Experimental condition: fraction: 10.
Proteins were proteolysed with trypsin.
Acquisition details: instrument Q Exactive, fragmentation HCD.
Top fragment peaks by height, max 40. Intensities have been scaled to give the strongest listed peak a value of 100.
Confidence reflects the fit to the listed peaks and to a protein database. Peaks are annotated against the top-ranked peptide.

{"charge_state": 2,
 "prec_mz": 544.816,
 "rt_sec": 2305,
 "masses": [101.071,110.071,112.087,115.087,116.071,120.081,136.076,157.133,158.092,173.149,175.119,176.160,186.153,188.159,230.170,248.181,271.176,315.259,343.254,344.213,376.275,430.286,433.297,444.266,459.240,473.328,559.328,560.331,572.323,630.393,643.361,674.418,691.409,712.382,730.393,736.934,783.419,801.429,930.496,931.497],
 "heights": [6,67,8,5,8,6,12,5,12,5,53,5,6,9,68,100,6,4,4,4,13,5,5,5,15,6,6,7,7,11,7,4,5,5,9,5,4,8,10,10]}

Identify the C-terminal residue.
R (arginine).

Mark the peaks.
immonium R-NH3 112.087
y1-NH3 158.092
y1 175.119
tag ion 230.170
y2-NH3 271.176
b1 344.213
b2 459.240
b3 572.323
y6 630.393
b4 643.361
b5-H2O 712.382
b5 730.393
b6-H2O 783.419
b6 801.429

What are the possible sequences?
(tmt)-NDLASAIR
Probability: 99%

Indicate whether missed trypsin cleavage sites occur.
Count: 0.